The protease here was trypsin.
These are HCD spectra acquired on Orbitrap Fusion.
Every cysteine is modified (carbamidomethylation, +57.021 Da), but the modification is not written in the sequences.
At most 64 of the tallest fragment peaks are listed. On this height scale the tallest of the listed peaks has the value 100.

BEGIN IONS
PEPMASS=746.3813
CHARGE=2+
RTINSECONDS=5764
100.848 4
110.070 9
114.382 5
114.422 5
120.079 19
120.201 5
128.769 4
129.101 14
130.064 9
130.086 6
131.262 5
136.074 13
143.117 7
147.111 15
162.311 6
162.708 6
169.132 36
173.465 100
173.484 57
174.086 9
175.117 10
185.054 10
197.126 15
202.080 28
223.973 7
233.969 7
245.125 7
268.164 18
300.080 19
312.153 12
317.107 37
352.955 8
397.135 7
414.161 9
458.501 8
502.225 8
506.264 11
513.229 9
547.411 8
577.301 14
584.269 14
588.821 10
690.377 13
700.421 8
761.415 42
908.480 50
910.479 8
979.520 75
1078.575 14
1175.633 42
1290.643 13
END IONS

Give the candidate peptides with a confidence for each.
SNDPVAFALADMLK [0.99]

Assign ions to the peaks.
120.079  immonium F
129.101  y1-H2O
130.086  y1-NH3
147.111  y1
169.132  int PV-CO
174.086  a2
185.054  b2-NH3
197.126  int PV
202.080  b2
268.164  int PVA
300.080  b3-NH3
312.153  int DPV
317.107  b3
397.135  b4-NH3
414.161  b4
506.264  y4
513.229  b5
577.301  y5
584.269  b6
690.377  y6
761.415  y7
908.480  y8
979.520  y9
1078.575  y10
1175.633  y11
1290.643  y12

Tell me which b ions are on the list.
b2, b3, b4, b5 and b6.

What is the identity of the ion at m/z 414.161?
The peak at m/z 414.161 comes from b4, that is, the first 4 residues (SNDP), charge 1+.